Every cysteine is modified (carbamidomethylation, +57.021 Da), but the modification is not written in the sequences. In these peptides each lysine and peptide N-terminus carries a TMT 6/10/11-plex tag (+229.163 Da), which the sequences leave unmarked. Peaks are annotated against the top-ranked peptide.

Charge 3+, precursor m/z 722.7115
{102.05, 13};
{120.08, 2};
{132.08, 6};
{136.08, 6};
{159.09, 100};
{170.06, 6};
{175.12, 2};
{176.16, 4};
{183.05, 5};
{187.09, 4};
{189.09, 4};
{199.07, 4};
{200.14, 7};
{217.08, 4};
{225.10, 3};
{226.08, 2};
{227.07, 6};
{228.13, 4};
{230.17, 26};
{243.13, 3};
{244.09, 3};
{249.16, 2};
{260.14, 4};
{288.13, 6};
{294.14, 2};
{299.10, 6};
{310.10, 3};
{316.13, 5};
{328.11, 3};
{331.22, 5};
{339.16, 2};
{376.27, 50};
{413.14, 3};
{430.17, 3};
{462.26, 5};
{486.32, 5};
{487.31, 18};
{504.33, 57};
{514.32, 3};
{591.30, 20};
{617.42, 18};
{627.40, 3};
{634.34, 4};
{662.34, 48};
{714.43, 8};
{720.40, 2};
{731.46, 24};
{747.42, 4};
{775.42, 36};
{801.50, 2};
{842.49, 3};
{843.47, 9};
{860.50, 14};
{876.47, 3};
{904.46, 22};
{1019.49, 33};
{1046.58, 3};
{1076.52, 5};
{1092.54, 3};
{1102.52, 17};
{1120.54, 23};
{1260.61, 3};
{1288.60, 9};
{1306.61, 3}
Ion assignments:
y1	376.27
y2	504.33
y3	617.42
y4	731.46
y5	860.50
y6	1046.58
b1	331.22
b2	462.26
b3	591.30
b4	662.34
b5	775.42
b6	904.46
b7	1019.49
b8	1120.54
b9	1306.61
y2-H2O	486.32
y2-NH3	487.31
y4-NH3	714.43
y5-H2O	842.49
y5-NH3	843.47
b8-H2O	1102.52
b9-H2O	1288.60
a4	634.34
a5	747.42
a6	876.47
a8	1092.54
DT-CO internal	189.09
DT-H2O internal	199.07
NL-CO internal	200.14
DT internal	217.08
EN-H2O internal	226.08
NL internal	228.13
LE internal	243.13
EN internal	244.09
TW-CO internal	260.14
TW internal	288.13
WE internal	316.13
WEN internal	430.17
imm(E)	102.05
imm(W)	159.09
tag ion	230.17
Peptide: TMEALEDTWENLQK - high
Molecular formula: C89[13C]8H154N20[15N]2O31S
Calculated mass: 2165.1080 Da
Mass error: +2.1 ppm
Intensity explained: 88%
Bonds covered: 13 of 13
Protein: EF-hand domain-containing protein (NEMVEDRAFT_v1g153193, A8DV03)
Protein positions: 98-111
Species: Nematostella vectensis
Order taken from the database: none

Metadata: The origin of the sample is Nematostella vectensis. Sample conditions: material: decellularized mesoglea (extracellular matrix). The peptides result from digestion with trypsin. Analysis was carried out on Q Exactive.